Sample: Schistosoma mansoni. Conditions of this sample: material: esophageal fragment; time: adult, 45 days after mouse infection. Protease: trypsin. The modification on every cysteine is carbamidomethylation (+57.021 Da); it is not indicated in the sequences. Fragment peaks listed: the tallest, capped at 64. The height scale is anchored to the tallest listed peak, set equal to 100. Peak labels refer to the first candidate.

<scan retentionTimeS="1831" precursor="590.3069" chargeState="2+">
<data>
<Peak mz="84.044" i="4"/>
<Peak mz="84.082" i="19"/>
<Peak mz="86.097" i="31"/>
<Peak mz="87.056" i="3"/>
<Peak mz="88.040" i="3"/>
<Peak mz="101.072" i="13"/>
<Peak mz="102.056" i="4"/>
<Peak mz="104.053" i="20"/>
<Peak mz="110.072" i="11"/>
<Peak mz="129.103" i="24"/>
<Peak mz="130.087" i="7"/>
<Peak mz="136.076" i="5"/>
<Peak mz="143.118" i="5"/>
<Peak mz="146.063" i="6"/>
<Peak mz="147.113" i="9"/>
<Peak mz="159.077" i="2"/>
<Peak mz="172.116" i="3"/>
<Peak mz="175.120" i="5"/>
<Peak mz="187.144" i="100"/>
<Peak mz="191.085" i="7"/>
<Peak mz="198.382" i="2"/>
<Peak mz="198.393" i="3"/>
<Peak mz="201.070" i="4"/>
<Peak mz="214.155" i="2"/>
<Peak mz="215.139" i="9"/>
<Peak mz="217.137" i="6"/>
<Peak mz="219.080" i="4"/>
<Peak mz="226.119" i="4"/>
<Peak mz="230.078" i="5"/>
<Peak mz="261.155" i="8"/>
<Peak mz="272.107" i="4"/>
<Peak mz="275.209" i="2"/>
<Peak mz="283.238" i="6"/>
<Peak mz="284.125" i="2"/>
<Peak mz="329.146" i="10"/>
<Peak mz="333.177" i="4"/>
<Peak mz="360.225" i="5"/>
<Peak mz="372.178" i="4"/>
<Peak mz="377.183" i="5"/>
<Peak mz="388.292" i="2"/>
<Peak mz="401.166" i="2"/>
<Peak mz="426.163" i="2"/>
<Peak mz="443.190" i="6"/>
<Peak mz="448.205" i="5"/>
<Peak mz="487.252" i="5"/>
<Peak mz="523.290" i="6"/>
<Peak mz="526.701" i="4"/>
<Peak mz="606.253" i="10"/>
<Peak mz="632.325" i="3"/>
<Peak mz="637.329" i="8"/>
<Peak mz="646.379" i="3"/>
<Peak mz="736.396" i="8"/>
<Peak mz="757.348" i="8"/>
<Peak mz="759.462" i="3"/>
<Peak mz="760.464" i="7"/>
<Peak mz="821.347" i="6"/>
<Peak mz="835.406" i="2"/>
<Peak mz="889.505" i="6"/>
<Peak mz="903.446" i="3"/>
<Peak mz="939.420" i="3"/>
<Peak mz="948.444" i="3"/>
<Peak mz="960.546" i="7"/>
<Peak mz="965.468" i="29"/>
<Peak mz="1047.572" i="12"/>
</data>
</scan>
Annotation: {"Imm-K-NH3": 84.082, "Imm-L/I": 86.097, "Imm-N": 87.056, "Imm-D": 88.040, "y1-H2O": 129.103, "y1-NH3": 130.087, "Imm-Y": 136.076, "y1": 147.113, "a2": 187.144, "b2": 215.139, "internal ND": 230.078, "y2": 261.155, "internal NDV": 329.146, "y3": 360.225, "internal VNY": 377.183, "internal NDVN": 443.190, "y4": 523.290, "y5": 637.329, "y6": 736.396, "y8-NH3": 948.444, "y8": 965.468}
Interpretation: TINDVNYVNK
How sure: 0.99
Formula: C51H82N14O18
Error: +5.2 ppm
Matched intensity: 58%
Backbone bonds with an ion: 7 of 9
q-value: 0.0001
Protein match: DDHD domain-containing protein (A0A5K4FFE9)
Protein positions: 626-635
Protein's organism: Schistosoma mansoni
Residues whose order the peaks leave open: T1-I2, N3-D4